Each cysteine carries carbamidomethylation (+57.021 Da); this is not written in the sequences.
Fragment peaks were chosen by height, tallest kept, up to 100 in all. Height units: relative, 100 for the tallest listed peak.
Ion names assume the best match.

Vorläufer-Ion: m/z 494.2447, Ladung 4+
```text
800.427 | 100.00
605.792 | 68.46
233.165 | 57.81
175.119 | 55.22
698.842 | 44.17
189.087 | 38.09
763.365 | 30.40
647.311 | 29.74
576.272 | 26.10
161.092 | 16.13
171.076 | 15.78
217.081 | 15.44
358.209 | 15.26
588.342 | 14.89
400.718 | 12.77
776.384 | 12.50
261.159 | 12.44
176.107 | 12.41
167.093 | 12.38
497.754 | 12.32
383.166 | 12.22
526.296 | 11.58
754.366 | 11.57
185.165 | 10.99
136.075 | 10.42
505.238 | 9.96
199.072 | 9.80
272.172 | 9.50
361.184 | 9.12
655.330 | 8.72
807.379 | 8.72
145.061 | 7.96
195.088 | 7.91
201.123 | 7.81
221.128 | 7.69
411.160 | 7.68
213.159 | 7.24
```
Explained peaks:
y1 +R	175.119
y3 +AD	361.184
y5 +KV	588.342
y7 +PD	800.427
y7++	400.718
y9++ +GH	497.754
y11++ +SE	605.792
y12++ +V	655.330
y13++ +S	698.842
y14++ +E	763.365
b2 +IF	261.159
b15++	807.379
y14-H2O++	754.366
b6-H2O	647.311
a2	233.165
int TS-CO	161.092
int GH-CO	167.093
int TS-H2O	171.076
int TS	189.087
int GH	195.088
int SE-H2O	199.072
int SE	217.081
int SEGH	411.160
Assignment: IFTSESVSEGHPDKVADR
Est. probability: 0.99
Error: +0.3 ppm
Explained intensity: 79%
Backbone bonds with an ion: 10 of 17
Measured neutral mass: 1972.950 Da
Specificity: one end was not made by the enzyme
Residues whose order the peaks leave open: I1-F2, T3-S4, S8-E9, G10-H11, P12-D13, K14-V15, A16-D17

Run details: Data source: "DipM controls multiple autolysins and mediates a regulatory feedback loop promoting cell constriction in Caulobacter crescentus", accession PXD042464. Taxon: Caulobacter vibrioides. Protease for the digest: trypsin. Mass spectrometer: Q Exactive Plus. Fragmentation method: HCD.